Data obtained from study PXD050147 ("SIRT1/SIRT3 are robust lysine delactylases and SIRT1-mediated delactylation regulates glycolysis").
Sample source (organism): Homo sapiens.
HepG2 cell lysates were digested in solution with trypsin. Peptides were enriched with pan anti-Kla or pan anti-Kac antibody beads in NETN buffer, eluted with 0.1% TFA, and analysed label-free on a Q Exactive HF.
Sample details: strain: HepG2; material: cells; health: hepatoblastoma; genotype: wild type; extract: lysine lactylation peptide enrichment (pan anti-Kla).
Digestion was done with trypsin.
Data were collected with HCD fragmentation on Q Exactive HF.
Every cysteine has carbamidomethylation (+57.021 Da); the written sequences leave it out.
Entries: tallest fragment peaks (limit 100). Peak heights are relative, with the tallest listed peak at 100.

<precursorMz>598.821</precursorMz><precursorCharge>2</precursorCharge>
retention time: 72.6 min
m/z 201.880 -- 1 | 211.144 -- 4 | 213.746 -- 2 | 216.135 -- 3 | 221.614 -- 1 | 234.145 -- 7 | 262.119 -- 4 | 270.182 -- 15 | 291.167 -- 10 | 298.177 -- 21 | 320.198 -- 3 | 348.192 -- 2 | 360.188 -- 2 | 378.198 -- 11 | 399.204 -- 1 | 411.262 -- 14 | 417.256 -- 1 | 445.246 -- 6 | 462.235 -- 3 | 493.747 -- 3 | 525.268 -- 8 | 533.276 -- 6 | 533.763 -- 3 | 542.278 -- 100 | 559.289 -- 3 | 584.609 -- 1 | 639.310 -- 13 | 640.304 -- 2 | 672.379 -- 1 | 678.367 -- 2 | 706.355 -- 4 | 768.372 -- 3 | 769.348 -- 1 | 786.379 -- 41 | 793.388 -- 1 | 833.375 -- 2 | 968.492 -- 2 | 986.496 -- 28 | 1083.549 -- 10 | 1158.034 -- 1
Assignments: [(234.145, "y2 +SK"), (291.167, "y3 +G"), (378.198, "y4 +S"), (525.268, "y5 +F"), (639.310, "y6 +N"), (786.379, "y7 +F"), (986.496, "y8 +K[Lactyl]"), (493.747, "y8²⁺"), (1083.549, "y9 +P"), (542.278, "y9²⁺"), (211.144, "b2 +LP"), (411.262, "b3 +K[Lactyl]"), (672.379, "b5 +FN"), (216.135, "y2-H2O"), (360.188, "y4-H2O"), (768.372, "y7-H2O"), (769.348, "y7-NH3"), (968.492, "y8-H2O"), (533.276, "y9-H2O²⁺"), (533.763, "y9-NH3²⁺"), (262.119, "internal FN"), (270.182, "internal PK[Lactyl]-CO"), (298.177, "internal PK[Lactyl]"), (320.198, "internal K[Lactyl]F-CO"), (348.192, "internal K[Lactyl]F"), (445.246, "internal PK[Lactyl]F"), (462.235, "internal K[Lactyl]FN"), (559.289, "internal PK[Lactyl]FN"), (706.355, "internal PK[Lactyl]FNF"), (793.388, "internal PK[Lactyl]FNFS")]
Assignment: LPK[Lactyl]FNFSGSK
Probability correct: 0.90
Modifications: lactylation on K3
Calculated monoisotopic mass: 1195.6237 Da
Share of listed intensity explained: 96%
Cleavages seen: 8 of 9
Organism: Homo sapiens
Neutral mass: 1195.627 Da